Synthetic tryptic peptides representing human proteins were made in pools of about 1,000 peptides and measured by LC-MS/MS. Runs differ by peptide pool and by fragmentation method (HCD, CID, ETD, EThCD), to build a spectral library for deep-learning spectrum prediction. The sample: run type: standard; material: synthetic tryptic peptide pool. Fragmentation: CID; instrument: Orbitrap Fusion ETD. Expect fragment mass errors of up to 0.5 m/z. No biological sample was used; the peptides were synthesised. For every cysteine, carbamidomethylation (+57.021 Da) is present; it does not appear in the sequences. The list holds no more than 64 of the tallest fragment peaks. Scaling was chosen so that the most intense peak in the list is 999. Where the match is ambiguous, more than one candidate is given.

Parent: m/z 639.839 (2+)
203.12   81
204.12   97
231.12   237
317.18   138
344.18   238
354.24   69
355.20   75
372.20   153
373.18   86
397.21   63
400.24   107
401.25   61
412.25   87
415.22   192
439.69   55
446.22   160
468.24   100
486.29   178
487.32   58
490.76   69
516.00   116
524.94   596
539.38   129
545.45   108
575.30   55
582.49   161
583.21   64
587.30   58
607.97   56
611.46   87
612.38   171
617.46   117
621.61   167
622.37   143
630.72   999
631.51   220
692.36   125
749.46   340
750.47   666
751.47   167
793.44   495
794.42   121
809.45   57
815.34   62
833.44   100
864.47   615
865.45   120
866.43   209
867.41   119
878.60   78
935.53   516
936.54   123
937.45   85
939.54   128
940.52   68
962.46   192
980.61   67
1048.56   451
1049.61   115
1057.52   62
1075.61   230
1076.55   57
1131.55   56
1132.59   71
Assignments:
| m/z | ion |
|---|---|
| 203.12 | a(2) |
| 204.12 | y(2) |
| 231.12 | b(2) |
| 317.18 | y(3) |
| 344.18 | b(3) |
| 415.22 | b(4) |
| 446.22 | y(4) |
| 468.24 | b(5)-H2O |
| 486.29 | b(5) |
| 487.32 | b(5) isotope |
| 516.00 | y(10)-H2O^2 |
| 524.94 | y(10)^2 |
| 545.45 | y(5) |
| 587.30 | b(6) |
| 630.72 | parent-H2O^2 |
| 692.36 | y(6) |
| 793.44 | y(7) |
| 794.42 | y(7) isotope |
| 815.34 | b(8)-H2O |
| 833.44 | b(8) |
| 864.47 | y(8) |
| 865.45 | y(8) isotope |
| 935.53 | y(9) |
| 936.54 | y(9) isotope |
| 962.46 | b(9) |
| 1048.56 | y(10) |
| 1049.61 | y(10) isotope |
| 1057.52 | b(10)-H2O |
| 1075.61 | b(10) |
| 1076.55 | b(10) isotope |
| 1132.59 | b(11) |
Top hit: TELAATM[Oxidation]VELGK
Assignment confidence: high, 99%
Formula: C54H95N13O20S
Share of listed intensity explained: 62%
Neutral mass: 1277.663 Da
Specificity: one end was not made by the enzyme